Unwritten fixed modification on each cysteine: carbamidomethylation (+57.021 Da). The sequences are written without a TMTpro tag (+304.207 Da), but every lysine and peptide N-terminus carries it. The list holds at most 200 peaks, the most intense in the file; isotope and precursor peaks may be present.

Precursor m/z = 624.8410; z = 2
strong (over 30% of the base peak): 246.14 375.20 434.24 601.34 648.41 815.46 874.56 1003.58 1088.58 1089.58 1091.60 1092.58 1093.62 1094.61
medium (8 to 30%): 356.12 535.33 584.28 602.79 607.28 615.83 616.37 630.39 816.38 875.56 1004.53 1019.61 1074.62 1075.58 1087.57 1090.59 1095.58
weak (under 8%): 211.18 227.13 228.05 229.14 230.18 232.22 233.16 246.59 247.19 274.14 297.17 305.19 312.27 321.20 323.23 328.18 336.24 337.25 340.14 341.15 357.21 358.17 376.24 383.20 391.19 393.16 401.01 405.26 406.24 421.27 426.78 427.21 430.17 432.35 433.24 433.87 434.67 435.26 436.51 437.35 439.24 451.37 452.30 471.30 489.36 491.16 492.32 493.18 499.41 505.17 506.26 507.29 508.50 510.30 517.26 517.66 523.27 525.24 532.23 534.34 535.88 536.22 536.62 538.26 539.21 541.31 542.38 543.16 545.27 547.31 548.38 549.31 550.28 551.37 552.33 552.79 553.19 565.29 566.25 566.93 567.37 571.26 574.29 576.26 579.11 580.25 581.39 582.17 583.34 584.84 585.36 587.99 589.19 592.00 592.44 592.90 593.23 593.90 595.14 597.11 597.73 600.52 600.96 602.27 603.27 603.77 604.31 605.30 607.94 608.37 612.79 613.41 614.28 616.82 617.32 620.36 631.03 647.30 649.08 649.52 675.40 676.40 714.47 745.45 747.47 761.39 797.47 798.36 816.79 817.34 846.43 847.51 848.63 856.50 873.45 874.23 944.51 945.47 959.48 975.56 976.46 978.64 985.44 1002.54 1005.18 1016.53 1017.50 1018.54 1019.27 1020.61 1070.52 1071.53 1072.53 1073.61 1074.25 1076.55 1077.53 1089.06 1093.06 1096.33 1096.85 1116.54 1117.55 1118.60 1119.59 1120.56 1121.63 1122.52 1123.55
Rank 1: ETIPEEAR
Posterior probability: 99%
Modifications: only the fixed ones
Error: -0.6 ppm
Explained intensity: 43%
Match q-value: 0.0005
Source protein: B-cell lymphoma 6 protein (BCL6, P41182)
Residues: 263-270
Taxon: Homo sapiens
Stretches of unproven order: none
Peak labels: y2-NH3 at 229.14; y2 at 246.14; y3 at 375.20; y3 M+1 at 376.24; a1 at 406.24; b1 at 434.24; a2 at 507.29; b2-H2O at 517.26; b2 at 535.33; y5-NH3 at 584.28; y5 at 601.34; y5 M+1 at 602.27; parent-H2O^2+ at 615.83; b3-H2O at 630.39; b3 at 648.41; y6 at 714.47; b4 at 745.45; y7-H2O at 797.47; y7-H2O M+1 at 798.36; y7 at 815.46; y7 M+1 at 816.38; b5 at 874.56; b5 M+1 at 875.56; b6 at 1003.58; b6 M+1 at 1004.53; b7 at 1074.62; b7 M+1 at 1075.58

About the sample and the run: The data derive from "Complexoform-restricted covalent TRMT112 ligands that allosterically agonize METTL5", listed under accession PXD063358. Organism: Homo sapiens. Sample conditions: strain: Ramos; material: cells; extract: streptavidin enrichment of probe-labelled proteins (protein-directed ABPP); method: TMT multiplex, MS3, Orbitrap; multiplexed conditions: DMSO or competitors FWG-1A, FWG-1B, FWG-2A, FWG-2B (50 µM, 3 h) followed by alkyne probes FWG-3A, FWG-3B, FWG-4A, FWG-4B (10 µM, 1 h); fraction: 02. Peptides were produced with trypsin as the protease. Ions fragmented via CID. Fragments were measured at unit resolution, so match them within 0.5 m/z.